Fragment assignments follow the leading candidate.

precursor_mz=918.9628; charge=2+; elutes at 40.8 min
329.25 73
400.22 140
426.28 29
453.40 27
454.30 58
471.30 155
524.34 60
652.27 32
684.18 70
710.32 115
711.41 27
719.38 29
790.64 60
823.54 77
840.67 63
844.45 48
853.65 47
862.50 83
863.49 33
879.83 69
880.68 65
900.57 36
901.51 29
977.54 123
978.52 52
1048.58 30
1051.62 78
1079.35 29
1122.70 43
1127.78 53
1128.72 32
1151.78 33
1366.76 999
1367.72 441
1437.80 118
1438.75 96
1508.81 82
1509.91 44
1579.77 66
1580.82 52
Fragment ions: 1366.76 [y11], 1367.72 [y11 M+1], 471.30 [b5], 400.22 [b4], 1437.80 [y12], 710.32 [y5], 1438.75 [y12 M+1], 1508.81 [y13], 1051.62 [y8], 823.54 [y6], 329.25 [b3], 1579.77 [y14], 790.64 [y14^2], 524.34 [y4], 454.30 [b5-NH3], 1127.78 [b11], 1580.82 [y14 M+1], 1509.91 [y13 M+1], 1122.70 [y9], 1128.72 [b11 M+1], 719.38 [y12^2], 901.51 [b9], 453.40 [b5-H2O], 711.41 [y5 M+1]
ID: [Carbamidomethyl]-SLAAAPFADILWM[Oxidation]ETK, probability 65%
Observed mass: 1835.911 Da

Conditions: The sample is from Mycobacterium tuberculosis variant bovis BCG. Experimental condition: strain: BCG; material: membrane vesicles; extract: SDS-PAGE in-gel tryptic digest. Proteolysis was carried out with trypsin. These spectra were measured on LTQ Orbitrap Velos Pro. The fragment scans are low resolution (about ±0.5 m/z).